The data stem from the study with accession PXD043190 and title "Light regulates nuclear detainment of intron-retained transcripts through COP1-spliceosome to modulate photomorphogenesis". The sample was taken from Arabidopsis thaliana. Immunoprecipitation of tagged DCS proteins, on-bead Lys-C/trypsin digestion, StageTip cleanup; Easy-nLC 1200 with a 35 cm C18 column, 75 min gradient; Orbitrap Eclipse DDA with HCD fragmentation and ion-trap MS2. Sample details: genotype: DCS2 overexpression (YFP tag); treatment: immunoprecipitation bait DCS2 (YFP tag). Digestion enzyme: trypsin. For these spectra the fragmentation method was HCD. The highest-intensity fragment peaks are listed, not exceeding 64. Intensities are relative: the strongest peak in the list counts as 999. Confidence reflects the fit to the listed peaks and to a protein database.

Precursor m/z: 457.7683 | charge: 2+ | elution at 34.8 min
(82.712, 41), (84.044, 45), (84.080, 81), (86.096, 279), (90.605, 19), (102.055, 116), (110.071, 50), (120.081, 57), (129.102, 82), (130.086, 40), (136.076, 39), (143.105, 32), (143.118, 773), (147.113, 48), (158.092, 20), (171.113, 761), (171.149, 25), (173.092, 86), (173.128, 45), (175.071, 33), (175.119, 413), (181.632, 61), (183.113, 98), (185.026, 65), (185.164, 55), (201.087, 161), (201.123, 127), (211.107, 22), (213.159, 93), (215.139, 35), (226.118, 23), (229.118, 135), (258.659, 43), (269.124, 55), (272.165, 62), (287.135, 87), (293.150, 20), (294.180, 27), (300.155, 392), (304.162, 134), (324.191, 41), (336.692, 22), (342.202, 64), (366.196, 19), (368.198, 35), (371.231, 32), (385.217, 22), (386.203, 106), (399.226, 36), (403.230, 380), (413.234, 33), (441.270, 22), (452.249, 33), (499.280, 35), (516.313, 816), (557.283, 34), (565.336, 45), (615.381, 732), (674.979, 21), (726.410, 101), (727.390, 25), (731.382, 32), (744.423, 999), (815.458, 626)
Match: VAEVIVER
ID confidence: very high, 99%
PTMs: none; Formula: C40H71N11O13; Calculated monoisotopic mass: 913.5233 Da; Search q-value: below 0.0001; Measured neutral mass: 913.522 Da
Assignments:
(82.712, 41) "?", (84.044, 45) "E-H2O immonium", (84.080, 81) "?", (86.096, 279) "L/I immonium", (90.605, 19) "?", (102.055, 116) "E immonium", (110.071, 50) "?", (120.081, 57) "?", (129.102, 82) "?", (130.086, 40) "?", (136.076, 39) "?", (143.105, 32) "?", (143.118, 773) "a2", (147.113, 48) "?", (158.092, 20) "y1-NH3", (171.113, 761) "b2", (171.149, 25) "?", (173.092, 86) "internal AE-CO", (173.128, 45) "?", (175.071, 33) "?", (175.119, 413) "y1", (181.632, 61) "?", (183.113, 98) "?", (185.026, 65) "?", (185.164, 55) "internal VI-CO", (201.087, 161) "internal AE", (201.123, 127) "internal EV-CO", (211.107, 22) "internal EV-H2O", (213.159, 93) "internal VI", (215.139, 35) "?", (226.118, 23) "?", (229.118, 135) "internal EV", (258.659, 43) "y4^2+", (269.124, 55) "?", (272.165, 62) "?", (287.135, 87) "y2-NH3", (293.150, 20) "?", (294.180, 27) "?", (300.155, 392) "b3", (304.162, 134) "y2", (324.191, 41) "internal EVI-H2O", (336.692, 22) "?", (342.202, 64) "internal EVI", (366.196, 19) "?", (368.198, 35) "?", (371.231, 32) "a4", (385.217, 22) "y3-H2O", (386.203, 106) "y3-NH3", (399.226, 36) "b4", (403.230, 380) "y3", (413.234, 33) "?", (441.270, 22) "internal EVIV", (452.249, 33) "?", (499.280, 35) "?", (516.313, 816) "y4", (557.283, 34) "?", (565.336, 45) "?", (615.381, 732) "y5", (674.979, 21) "?", (726.410, 101) "y6-H2O", (727.390, 25) "y6-NH3", (731.382, 32) "?", (744.423, 999) "y6", (815.458, 626) "y7"